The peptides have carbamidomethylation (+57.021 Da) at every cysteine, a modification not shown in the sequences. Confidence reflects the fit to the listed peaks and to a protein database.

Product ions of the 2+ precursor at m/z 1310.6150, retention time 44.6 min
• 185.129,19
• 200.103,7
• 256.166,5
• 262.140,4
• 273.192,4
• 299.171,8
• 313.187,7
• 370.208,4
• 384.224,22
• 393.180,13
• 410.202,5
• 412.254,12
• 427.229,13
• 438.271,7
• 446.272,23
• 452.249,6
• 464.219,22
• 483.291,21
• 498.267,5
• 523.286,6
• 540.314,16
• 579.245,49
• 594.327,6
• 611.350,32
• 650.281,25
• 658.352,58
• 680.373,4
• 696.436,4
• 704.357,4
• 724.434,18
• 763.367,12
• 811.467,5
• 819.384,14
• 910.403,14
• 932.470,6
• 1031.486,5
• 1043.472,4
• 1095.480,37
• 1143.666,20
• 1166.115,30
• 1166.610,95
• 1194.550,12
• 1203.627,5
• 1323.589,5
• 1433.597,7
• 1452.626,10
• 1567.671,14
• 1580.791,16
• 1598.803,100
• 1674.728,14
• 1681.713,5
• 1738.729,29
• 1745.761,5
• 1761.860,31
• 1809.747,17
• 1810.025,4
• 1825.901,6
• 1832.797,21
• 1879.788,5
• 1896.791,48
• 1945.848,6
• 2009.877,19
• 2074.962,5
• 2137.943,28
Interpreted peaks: 262.140 y2 +DK, 393.180 y3 +M, 464.219 y4 +A, 579.245 y5 +N[+0.9840], 650.281 y6 +A, 763.367 y7 +I, 910.403 y8 +M[+15.9949], 1095.480 y10 +GQ, 1194.550 y11 +V, 1323.589 y12 +E, 1452.626 y13 +E, 1567.671 y14 +D, 1681.713 y15 +N, 1738.729 y16 +G, 1809.747 y17 +A, 1896.791 y18 +S, 2009.877 y19 +I, 2137.943 y21 +GA, 185.129 b2 +AI, 256.166 b3 +A, 384.224 b4 +Q, 483.291 b5 +V, 540.314 b6 +G, 611.350 b7 +A, 724.434 b8 +I, 811.467 b9 +S, 1031.486 y10-CH4SO, 1674.728 y16-CH4SO, 1745.761 y17-CH4SO, 1832.797 y18-CH4SO, 1879.788 y18-NH3, 523.286 b6-NH3, 594.327 b7-NH3, 696.436 a8, 200.103 int AQ, 299.171 int AQV, 313.187 int IAQ, 412.254 int IAQV
Best hit: AIAQVGAISAGNDEEVGQM[+15.9949]IAN[+0.9840]AMDK
Match confidence: very high, 99%
Modifications: oxidation on M19 and deamidation on N22; Theoretical neutral mass: 2619.2156 Da; Error: -0.1 ppm; Matched intensity: 55%; Bond coverage: 22 of 25; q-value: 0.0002; Source protein: Chaperonin GroEL 1 (groEL1, Q05972); Residues: 142-167; Measured neutral mass: 2619.215 Da

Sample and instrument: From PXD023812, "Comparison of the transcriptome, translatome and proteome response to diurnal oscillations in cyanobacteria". The origin of the sample is Synechocystis sp. PCC 6803 substr. GT-I. Proteolysis was carried out with trypsin. The measurements used Q Exactive HF as the mass spectrometer and HCD for fragmentation.